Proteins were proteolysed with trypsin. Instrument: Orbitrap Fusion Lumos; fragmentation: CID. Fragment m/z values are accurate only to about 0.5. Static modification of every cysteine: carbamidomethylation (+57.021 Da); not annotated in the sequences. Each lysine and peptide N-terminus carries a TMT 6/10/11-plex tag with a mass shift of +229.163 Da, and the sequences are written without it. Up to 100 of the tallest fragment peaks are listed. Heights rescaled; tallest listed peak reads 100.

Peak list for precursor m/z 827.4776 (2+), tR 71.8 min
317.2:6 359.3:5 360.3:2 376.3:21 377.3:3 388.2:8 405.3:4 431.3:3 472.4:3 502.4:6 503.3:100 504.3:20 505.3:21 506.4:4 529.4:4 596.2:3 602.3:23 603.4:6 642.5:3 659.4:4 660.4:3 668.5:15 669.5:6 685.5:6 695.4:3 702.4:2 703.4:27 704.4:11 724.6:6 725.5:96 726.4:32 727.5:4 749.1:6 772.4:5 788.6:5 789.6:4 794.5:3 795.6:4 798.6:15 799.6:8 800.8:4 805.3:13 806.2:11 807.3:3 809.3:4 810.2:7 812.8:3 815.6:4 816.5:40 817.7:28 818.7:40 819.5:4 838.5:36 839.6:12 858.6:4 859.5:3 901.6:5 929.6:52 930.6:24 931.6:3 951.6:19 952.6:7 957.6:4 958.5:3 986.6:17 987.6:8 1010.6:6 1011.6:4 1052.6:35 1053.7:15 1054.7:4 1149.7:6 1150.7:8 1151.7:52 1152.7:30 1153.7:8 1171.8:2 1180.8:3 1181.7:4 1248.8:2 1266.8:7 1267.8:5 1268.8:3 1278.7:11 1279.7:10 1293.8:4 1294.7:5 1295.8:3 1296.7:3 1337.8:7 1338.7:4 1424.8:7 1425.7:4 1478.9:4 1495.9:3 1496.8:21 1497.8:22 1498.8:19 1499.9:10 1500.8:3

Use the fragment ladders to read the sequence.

The neutral mass of the precursor (m/z 827.4776, 2+) is 1652.941 Da.

With water plus a proton (19.018) as the starting point, the y ladder from the C-terminus reads:
y1 376.3: +357.3 = K(+229.16)
y2 505.3: +129.0 = E
y3 668.5: +163.2 = Y
y4 725.5: +57.0 = G
y5 838.5: +113.0 = L/I
y6 951.6: +113.1 = L/I
y7 1052.6: +101.0 = T
y8 1151.7: +99.1 = V
y9 1266.8: +115.1 = D
y10 1337.8: +71.0 = A
The gap from the last y ion to the whole peptide (MH+) is 316.1, which corresponds to S with the terminal +229.16

The b-ion series, read from the N-terminus, with a start of 1.007 (one proton):
b1 317.2: +316.2 = S with the terminal +229.16
b2 388.2: +71.0 = A
b3 503.3: +115.1 = D
b4 602.3: +99.0 = V
b5 703.4: +101.1 = T
b6 816.5: +113.1 = L/I
b7 929.6: +113.1 = L/I
b8 986.6: +57.0 = G
b9 1149.7: +163.1 = Y
b10 1278.7: +129.0 = E
From the final b ion to the full peptide (MH+, water subtracted): 357.2 = K(+229.16)

The matched peptide reads SADVTLIGYEK and has a calculated mass of 1652.939 Da. Telling L from I takes more than these masses.

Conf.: confident, 99%
Labelled peaks:
- b1, 317.2
- y1-NH3, 359.3
- y1, 376.3
- y1 13C, 377.3
- b2, 388.2
- b3, 503.3
- b3 13C, 504.3
- y2, 505.3
- y2 13C, 506.4
- b4, 602.3
- b4 13C, 603.4
- y3, 668.5
- b5, 703.4
- b5 13C, 704.4
- y4, 725.5
- y4 13C, 726.4
- b6-H2O, 798.6
- b6-H2O 13C, 799.6
- b6, 816.5
- prec-H2O²⁺, 818.7
- y5, 838.5
- y5 13C, 839.6
- a7, 901.6
- b7, 929.6
- b7 13C, 930.6
- y6, 951.6
- y6 13C, 952.6
- b8, 986.6
- b8 13C, 987.6
- y7, 1052.6
- y7 13C, 1053.7
- b9, 1149.7
- y8, 1151.7
- y8 13C, 1152.7
- y9-H2O, 1248.8
- y9, 1266.8
- y9 13C, 1267.8
- b10, 1278.7
- b10 13C, 1279.7
- y10, 1337.8
- y10 13C, 1338.7